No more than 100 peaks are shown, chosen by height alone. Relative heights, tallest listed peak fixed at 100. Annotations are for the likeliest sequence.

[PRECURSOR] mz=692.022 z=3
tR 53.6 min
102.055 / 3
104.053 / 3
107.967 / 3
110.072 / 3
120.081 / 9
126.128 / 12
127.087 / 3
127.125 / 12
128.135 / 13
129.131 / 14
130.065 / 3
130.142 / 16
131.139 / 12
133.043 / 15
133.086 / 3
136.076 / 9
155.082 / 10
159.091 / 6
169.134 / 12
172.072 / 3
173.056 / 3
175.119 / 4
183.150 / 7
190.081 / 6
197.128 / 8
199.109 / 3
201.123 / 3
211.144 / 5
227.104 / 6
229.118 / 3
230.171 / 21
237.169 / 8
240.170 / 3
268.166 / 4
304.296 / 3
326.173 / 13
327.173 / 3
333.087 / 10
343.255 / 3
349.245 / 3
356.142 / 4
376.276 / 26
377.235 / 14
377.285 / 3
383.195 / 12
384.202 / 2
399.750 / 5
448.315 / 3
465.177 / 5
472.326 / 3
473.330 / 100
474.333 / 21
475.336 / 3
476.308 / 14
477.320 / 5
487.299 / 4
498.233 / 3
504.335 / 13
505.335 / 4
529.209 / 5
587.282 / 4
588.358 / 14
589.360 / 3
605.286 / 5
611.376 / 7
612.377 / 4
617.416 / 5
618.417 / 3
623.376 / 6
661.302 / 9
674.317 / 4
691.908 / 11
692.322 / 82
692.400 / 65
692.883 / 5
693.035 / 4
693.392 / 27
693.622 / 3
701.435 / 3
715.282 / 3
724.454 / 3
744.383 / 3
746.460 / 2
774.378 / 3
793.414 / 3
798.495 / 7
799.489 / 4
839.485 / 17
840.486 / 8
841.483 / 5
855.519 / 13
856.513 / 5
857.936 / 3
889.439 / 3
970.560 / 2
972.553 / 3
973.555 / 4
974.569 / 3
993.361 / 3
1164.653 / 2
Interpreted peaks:
376.276: y1 +K[+229.1629]
473.330: y2 +P
237.169: y2(2+)
588.358: y3 +D
701.435: y4 +L
798.495: y5 +P
399.750: y5(2+)
855.519: y6 +G
173.056: b2 +DG
333.087: b3 +C[+57.0215]
529.209: b5 +PV
715.282: b6 +W
268.166: IGP internal
326.173: PLD internal
383.195: GPLD internal
465.177: WYD internal
661.302: PVWYD internal
133.043: C(cam) immonium
136.076: Y immonium
159.091: W immonium
230.171: whole tag
126.128: tag reporter
127.125: tag reporter
128.135: tag reporter
129.131: tag reporter
130.142: tag reporter
131.139: tag reporter
327.173: PLD internal M+1
384.202: GPLD internal M+1
474.333: y2 M+1
475.336: y2 M+2
589.360: y3 M+1
Best match: DGC[+57.0215]PVWYDIIGPLDPK[+229.1629] (very high, 99%)
Mods: carbamidomethylation on C3 and a TMT 6/10/11-plex tag on K16; Theoretical neutral mass: 2073.0444 Da; Backbone bonds with an ion: 10 of 15

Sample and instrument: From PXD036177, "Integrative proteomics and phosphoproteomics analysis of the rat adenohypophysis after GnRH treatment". The biological material was derived from Rattus norvegicus. Sample details: material: adenohypophysis; multiplexed conditions: negative control and GnRH (gonadorelin) treated. Digestion of the proteins employed trypsin. MS/MS on Q Exactive HF, fragmentation by HCD.